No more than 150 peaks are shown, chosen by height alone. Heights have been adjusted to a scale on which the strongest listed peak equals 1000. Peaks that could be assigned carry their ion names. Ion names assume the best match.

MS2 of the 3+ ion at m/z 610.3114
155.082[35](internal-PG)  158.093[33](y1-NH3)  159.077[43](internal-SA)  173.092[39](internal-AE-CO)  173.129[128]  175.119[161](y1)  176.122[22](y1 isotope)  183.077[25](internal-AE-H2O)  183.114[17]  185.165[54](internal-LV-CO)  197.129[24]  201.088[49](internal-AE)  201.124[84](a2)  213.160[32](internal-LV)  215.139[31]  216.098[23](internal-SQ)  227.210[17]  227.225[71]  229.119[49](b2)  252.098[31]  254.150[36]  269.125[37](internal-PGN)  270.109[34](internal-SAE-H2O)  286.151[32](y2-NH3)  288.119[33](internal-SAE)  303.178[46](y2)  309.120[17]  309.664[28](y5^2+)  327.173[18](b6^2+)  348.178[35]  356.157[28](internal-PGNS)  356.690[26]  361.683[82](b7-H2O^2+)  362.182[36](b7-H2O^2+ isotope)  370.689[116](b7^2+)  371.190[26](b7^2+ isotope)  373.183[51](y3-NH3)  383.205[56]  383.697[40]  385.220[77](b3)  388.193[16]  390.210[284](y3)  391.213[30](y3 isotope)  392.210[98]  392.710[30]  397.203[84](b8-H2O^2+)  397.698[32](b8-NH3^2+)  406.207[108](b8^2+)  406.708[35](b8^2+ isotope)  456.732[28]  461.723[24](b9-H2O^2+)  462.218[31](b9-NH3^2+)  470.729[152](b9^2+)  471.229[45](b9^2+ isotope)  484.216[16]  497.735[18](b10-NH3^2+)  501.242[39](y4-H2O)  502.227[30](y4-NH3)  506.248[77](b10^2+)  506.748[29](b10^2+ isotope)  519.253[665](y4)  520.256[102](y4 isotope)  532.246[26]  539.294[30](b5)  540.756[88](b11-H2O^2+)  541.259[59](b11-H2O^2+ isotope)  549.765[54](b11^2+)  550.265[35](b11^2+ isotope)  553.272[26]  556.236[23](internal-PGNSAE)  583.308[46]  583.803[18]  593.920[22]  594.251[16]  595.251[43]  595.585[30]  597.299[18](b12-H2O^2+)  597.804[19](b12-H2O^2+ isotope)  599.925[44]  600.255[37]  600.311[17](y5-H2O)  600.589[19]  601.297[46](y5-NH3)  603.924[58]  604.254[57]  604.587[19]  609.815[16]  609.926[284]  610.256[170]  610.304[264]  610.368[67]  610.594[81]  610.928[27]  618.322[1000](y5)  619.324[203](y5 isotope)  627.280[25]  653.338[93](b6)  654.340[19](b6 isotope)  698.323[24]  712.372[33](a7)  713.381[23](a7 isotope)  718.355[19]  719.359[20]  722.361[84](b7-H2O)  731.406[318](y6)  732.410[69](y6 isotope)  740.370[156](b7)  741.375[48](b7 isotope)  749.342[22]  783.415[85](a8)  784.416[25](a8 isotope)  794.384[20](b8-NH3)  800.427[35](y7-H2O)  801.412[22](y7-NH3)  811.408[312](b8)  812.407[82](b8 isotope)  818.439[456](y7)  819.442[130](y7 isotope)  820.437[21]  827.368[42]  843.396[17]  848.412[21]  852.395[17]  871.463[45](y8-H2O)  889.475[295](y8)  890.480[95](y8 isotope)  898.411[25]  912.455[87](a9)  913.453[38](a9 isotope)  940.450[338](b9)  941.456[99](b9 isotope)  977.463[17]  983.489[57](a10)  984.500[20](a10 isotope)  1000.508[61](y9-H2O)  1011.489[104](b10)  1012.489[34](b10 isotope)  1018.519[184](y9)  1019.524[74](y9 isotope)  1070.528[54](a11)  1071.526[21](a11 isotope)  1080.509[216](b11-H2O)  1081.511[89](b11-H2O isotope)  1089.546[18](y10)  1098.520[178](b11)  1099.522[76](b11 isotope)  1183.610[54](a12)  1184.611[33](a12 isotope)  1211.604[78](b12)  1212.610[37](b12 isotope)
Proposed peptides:
#1 LDRPGNSAEASLVESQR - 0.99
PTMs: none | Theoretical neutral mass: 1827.9075 Da | Precursor error: +2.7 ppm | Explained intensity: 79% | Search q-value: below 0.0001 | Source protein: Enhancer of mRNA-decapping protein 4 (edc4, Q1LUT1) | Protein positions: 22-38 | Measured neutral mass: 1827.912 Da

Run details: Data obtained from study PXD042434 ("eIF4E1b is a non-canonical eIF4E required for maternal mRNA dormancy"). Sample organism: Danio rerio. enzyme=trypsin. Fragmentation was done with HCD.